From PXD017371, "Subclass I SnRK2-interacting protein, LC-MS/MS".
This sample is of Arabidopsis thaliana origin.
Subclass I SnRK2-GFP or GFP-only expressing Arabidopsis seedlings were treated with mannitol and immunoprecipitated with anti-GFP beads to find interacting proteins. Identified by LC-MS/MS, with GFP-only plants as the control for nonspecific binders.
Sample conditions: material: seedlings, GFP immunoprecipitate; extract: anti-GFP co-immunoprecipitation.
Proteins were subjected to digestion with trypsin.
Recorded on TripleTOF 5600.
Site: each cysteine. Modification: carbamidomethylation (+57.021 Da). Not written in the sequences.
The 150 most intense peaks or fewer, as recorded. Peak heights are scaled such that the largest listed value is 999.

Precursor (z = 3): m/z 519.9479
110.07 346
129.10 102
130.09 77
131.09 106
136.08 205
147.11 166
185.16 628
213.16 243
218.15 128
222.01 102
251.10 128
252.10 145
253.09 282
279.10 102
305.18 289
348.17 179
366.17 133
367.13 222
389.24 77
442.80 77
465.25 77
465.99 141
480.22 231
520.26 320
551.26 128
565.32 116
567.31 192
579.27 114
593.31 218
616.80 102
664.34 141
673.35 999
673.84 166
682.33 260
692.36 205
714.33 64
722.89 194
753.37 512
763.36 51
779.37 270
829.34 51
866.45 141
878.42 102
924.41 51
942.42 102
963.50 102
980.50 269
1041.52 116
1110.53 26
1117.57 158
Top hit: LVLDHNIADYVSAK [0.99]
Modified residues: none
Calculated mass: 1556.8199 Da
Share of listed intensity explained: 69%
Bonds covered: 11 of 13
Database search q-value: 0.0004
Fragment annotation: 147.11 is y1 | 305.18 is y3 | 567.31 is y5 | 682.33 is y6 | 753.37 is y7 | 866.45 is y8 | 980.50 is y9 | 1117.57 is y10 | 616.80 is y11^2 | 673.35 is y12^2 | 722.89 is y13^2 | 213.16 is b2 | 692.36 is b6 | 129.10 is y1-18 | 130.09 is y1-17 | 963.50 is y9-17 | 664.34 is y12-18^2 | 185.16 is a2 | 251.10 is internal-DY-28 | 253.09 is internal-DH | 279.10 is internal-DY | 366.17 is internal-LDH | 465.25 is internal-VLDH | 480.22 is internal-LDHN | 110.07 is immonium H | 136.08 is immonium Y | 673.84 is y12^2 iso1